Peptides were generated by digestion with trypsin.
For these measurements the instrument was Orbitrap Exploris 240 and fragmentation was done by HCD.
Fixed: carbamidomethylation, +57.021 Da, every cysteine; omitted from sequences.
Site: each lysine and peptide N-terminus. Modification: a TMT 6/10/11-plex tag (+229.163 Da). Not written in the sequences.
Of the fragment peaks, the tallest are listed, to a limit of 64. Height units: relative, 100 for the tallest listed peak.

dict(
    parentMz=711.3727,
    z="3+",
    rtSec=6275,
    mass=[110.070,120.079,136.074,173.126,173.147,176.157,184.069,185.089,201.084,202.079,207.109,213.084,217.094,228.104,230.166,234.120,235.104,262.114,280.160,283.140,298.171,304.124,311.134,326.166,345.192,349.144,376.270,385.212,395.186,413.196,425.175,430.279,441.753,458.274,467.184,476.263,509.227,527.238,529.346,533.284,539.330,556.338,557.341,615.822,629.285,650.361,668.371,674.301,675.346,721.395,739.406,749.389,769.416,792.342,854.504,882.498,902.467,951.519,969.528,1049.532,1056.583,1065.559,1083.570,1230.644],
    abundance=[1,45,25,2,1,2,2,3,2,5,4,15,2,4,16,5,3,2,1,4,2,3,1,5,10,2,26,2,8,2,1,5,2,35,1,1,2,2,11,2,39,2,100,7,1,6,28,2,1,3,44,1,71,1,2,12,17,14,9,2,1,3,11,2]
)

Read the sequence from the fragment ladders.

The uncharged mass of the precursor at m/z 711.3727 (3+) is 2131.096 Da.

In the y series, reading runs from the C-terminus and begins at water plus a proton (19.018):
y1 376.270: +357.252 = K(+229.16)
y2 539.330: +163.060 = Y
y3 668.371: +129.041 = possibly E
y4 739.406: +71.035 = A
y5 902.467: +163.061 = Y
y6 1049.532: +147.065 = F
MH+ minus the last y ion: 1082.57 = an unread stretch

b ions read from the N-terminal end; the starting point is a proton (1.007):
b1 345.192: +344.185 = D with the terminal +229.16
b2 458.274: +113.082 = L/I
b3 557.341: +99.067 = V
b5 769.416: +212.075 = tentatively D + P, order unknown
b6 882.498: +113.082 = L/I
b7 969.528: +87.030 = S
b8 1083.570: +114.042 = N
b9 1230.644: +147.074 = F

From these steps alone: DLV<212.075>LSNFYA<129.041>YK. Read L as L or I.

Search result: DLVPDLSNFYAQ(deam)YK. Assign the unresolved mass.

- PD: calculated 212.080, observed 212.075
- Q(deam): calculated 129.043, observed 129.041
Whole peptide: calculated 2131.124 Da, measured 2131.096.

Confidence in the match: very strong
Peak annotations: 120.079 = F immonium; 136.074 = Y immonium; 184.069 = SN-H2O internal; 185.089 = PD-CO internal; 201.084 = AQ(deam) internal; 202.079 = SN internal; 207.109 = YA-CO internal; 213.084 = PD internal; 230.166 = cleaved tag; 234.120 = NF-CO internal; 235.104 = YA internal; 262.114 = NF internal; 283.140 = FY-CO internal; 311.134 = FY internal; 326.166 = PDL internal; 345.192 = b1+; 349.144 = SNF internal; 376.270 = y1+; 413.196 = PDLS internal; 425.175 = NFY internal; 430.279 = a2+; 458.274 = b2+; 527.238 = PDLSN internal; 529.346 = a3+; 539.330 = y2+; 557.341 = b3+; 650.361 = y3-H2O+; 668.371 = y3+; 674.301 = PDLSNF internal; 721.395 = y4-H2O+; 739.406 = y4+; 769.416 = b5+; 854.504 = a6+; 882.498 = b6+; 902.467 = y5+; 951.519 = b7-H2O+; 969.528 = b7+; 1049.532 = y6+; 1065.559 = b8-H2O+; 1083.570 = b8+; 1230.644 = b9+